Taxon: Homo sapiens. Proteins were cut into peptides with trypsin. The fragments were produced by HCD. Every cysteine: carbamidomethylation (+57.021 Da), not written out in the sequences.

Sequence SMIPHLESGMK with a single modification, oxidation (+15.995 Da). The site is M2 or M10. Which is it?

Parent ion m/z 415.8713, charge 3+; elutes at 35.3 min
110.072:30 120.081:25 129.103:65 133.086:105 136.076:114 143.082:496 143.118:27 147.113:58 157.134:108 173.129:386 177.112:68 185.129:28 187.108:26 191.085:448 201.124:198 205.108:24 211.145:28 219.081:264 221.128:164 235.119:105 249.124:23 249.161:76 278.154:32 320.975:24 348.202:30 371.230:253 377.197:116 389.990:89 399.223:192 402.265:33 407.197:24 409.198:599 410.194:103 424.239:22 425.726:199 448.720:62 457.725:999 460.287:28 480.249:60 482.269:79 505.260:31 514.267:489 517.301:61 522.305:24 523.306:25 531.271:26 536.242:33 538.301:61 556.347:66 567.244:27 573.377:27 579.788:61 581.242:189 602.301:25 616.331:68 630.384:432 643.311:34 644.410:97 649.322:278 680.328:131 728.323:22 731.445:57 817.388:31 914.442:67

Putting the modification on M10 matches y(7) 2+ at 409.198, y(8) 2+ at 457.725 and y(9) 2+ at 514.267; putting it on M2 does not. The modification sits at M10, so the peptide is SMIPHLESGM[Oxidation]K.

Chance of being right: 99%
Interpreted peaks: 110.072 [Imm-H], 129.103 [y(1)-H2O], 147.113 [y(1)], 191.085 [a(2)], 211.145 [int. IP], 219.081 [b(2)], 235.119 [int. PH], 348.202 [int. IPH], 377.197 [y(7)-CH4SO 2+], 409.198 [y(7) 2+], 410.194 [prec-NH3 3+], 425.726 [y(8)-CH4SO 2+], 448.720 [y(8)-H2O 2+], 457.725 [y(8) 2+], 482.269 [y(9)-CH4SO 2+], 505.260 [y(9)-H2O 2+], 514.267 [y(9) 2+], 567.244 [y(5)], 579.788 [y(10) 2+], 616.331 [y(6)-CH4SO], 680.328 [y(6)], 817.388 [y(7)], 914.442 [y(8)]